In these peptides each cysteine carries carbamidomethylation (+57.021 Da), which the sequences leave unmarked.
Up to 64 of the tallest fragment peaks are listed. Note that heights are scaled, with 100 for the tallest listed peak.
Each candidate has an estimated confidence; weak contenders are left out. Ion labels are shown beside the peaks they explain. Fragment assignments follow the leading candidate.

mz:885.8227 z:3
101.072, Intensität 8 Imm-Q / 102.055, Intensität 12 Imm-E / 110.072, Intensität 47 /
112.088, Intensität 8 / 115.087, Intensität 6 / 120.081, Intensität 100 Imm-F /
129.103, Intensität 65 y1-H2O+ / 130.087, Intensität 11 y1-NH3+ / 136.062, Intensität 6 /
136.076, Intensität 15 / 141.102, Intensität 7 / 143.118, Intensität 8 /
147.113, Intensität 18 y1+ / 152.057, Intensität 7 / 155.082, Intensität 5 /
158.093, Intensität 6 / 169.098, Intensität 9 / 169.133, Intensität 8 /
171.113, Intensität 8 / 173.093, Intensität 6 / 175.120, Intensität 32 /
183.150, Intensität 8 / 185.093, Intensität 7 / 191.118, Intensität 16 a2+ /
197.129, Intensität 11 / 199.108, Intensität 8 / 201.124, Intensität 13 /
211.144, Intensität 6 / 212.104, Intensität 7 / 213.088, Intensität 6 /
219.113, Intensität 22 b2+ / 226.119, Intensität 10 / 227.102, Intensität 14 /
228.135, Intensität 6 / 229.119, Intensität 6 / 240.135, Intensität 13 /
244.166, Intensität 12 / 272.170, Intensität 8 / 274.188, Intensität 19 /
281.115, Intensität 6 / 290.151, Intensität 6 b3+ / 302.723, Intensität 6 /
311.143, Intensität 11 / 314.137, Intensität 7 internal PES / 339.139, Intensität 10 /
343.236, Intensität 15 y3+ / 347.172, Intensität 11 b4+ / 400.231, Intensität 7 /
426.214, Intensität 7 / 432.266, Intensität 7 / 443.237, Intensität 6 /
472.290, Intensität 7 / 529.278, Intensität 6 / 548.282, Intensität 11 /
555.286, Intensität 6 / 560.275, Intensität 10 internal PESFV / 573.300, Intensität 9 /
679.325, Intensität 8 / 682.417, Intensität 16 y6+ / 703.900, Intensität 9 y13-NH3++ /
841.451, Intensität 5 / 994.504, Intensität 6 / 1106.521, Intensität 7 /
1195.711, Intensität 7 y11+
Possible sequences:
1. FAAGINPESFVVVEGTVQKPLEPVK | 90%
Modified residues: none; Calculated monoisotopic mass: 2654.4320 Da; Explained intensity: 42%; Cleavages seen: 7 of 24; Protein match: Aspartate--tRNA ligase, cytoplasmic (NCU00915, Q7SFD2); Position in protein: 167-191; Organism: Neurospora crassa

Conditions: Sample from Neurospora crassa. The sample: strain: FGSC 2489; genotype: wild type; medium: Vogel's salts, pre-grown on 2% sucrose; treatment: glucomannodextrins; dose: 2 mM; time: 2 minute; extract: IMAC phosphopeptide enrichment. Enzymatic digestion was performed using trypsin. Spectra from Q Exactive.